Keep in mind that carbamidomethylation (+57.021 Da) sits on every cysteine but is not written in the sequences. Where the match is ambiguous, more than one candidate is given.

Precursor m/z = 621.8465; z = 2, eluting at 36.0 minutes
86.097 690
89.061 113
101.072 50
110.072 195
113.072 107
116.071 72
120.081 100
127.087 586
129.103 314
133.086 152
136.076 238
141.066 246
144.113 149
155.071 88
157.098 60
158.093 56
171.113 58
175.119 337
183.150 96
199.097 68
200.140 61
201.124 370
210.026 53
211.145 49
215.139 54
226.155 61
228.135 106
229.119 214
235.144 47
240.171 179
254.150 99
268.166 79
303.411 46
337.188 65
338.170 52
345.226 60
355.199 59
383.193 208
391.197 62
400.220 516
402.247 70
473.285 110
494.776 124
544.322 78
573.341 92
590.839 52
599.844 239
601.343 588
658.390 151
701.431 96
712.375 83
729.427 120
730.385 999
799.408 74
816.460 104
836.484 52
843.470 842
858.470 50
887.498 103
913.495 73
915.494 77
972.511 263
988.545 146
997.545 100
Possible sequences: {"DLK(carb)IEGAANLR": "probable, 90%"}
Theoretical neutral mass: 1241.6728 Da
Error: +4.5 ppm
Backbone bonds with an ion: 8 of 10
Source protein: Transcription termination factor Rho (rho, A0A0S4KMY4)
Organism: Candidatus Nitrospira
Neutral mass: 1241.678 Da
Peak labels:
y1+	175.119
y3+	402.247
y4+	473.285
y5+	544.322
y6+	601.343
y7+	730.385
y8+	843.470
b2+	229.119
b3+	400.220
y1-NH3+	158.093
y7-H2O+	712.375
y9-NH3+	997.545
b3-NH3+	383.193
a2+	201.124
int(NL-CO)	200.140
int(NL)	228.135
imm. L/I	86.097

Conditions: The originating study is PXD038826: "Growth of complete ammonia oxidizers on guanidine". The sample is from Candidatus Nitrospira inopinata. Proteomics of the comammox bacterium Nitrospira inopinata grown on guanidine or ammonium as sole substrate. The design compares protein expression between the two substrate treatments, with replicate cultures. For digestion, trypsin was used. Acquisition details: instrument Q Exactive HF, fragmentation HCD.